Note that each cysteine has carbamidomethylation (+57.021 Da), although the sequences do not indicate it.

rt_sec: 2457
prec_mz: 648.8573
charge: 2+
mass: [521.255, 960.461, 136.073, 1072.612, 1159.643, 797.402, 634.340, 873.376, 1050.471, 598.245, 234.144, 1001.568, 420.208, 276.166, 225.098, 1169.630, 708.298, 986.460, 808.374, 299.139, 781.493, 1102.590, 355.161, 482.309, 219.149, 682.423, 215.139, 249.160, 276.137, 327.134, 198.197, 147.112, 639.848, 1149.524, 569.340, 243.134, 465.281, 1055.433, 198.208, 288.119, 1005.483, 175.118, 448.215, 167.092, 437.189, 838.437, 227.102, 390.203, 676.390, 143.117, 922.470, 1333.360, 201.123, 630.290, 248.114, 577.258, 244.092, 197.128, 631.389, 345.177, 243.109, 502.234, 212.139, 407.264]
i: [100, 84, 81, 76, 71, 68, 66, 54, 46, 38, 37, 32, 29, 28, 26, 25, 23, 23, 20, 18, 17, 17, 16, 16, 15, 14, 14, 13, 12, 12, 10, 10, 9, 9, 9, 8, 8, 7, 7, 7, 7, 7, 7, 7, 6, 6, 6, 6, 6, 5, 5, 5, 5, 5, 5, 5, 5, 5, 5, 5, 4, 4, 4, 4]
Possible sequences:
  HSAGYVLSPPLR 0.99
Molecular formula: C59H93N17O16; Monoisotopic mass: 1295.6986 Da; Source protein: dihydropyrimidinase (G4VES1); Position in protein: 303-314; Stretches of unproven order: G4-Y5, P9-L11
Assignments: Imm-Y = 136.073; y10 = 1072.612; y11 = 1159.643; y9 = 1001.568; b2 = 225.098; b6-H2O++ = 299.139; y7 = 781.493; y4 = 482.309; y6 = 682.423; precursor-H2O++ = 639.848; y5 = 569.340; y4-NH3 = 465.281; y1 = 175.118
Probably mixed in: M(ox)KPEQQDIYYITGESK (3+, m/z 649.31): y1 = 147.112; y2 = 234.144; b2 = 276.137; y4 = 420.208; b4 = 502.234; y5 = 521.255; b5 = 630.290; y6 = 634.340; y7 = 797.402; b7 = 873.376; y8 = 960.461; b8 = 986.460; b9 = 1149.524

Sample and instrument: organism=Schistosoma mansoni. Conditions of this sample: material: esophageal fragment of adult worm; time: adult, 45 days after mouse infection. Proteins were cut into peptides with trypsin. MS instrument: Q Exactive HF.